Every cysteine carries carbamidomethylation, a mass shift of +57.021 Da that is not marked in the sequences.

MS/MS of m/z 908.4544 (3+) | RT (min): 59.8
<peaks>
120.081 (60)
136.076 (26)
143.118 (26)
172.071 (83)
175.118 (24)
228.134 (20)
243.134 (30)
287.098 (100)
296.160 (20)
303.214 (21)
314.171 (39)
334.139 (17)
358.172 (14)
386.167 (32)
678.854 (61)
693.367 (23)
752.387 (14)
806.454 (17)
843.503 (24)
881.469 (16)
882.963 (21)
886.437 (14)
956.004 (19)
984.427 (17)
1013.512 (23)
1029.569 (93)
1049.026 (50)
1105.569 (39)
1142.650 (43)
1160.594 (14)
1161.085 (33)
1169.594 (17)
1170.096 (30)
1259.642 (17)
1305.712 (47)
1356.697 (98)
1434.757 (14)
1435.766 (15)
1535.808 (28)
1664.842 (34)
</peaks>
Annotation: [(287.10, "b3"), (1029.57, "y9"), (172.07, "b2"), (120.08, "imm(F)"), (1049.03, "y18 2+"), (1305.71, "y11"), (1142.65, "y10"), (314.17, "int. EAI"), (1105.57, "y19 2+"), (1664.84, "y14"), (1161.09, "y20-NH3 2+"), (386.17, "b4"), (1170.10, "y20 2+ M+1"), (1535.81, "y13"), (136.08, "imm(Y)"), (843.50, "y7"), (175.12, "y1"), (1013.51, "y17 2+"), (303.21, "y2"), (228.13, "int. VQ"), (296.16, "int. EAI-H2O"), (956.00, "y16 2+"), (1169.59, "y20 2+"), (334.14, "int. ADF"), (1435.77, "y12 M+1"), (1434.76, "y12"), (1160.59, "y20-H2O 2+"), (358.17, "a4")]
Peptide matches:
1. NGDVQLADFVETEYLGEQVEAIKR | firm, 99%
Mods: none; Precursor mass error: -1.3 ppm; Backbone bonds with an ion: 16 of 23; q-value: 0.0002

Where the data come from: Protease used: trypsin. Precursors were fragmented using HCD; instrument: Orbitrap Exploris 480.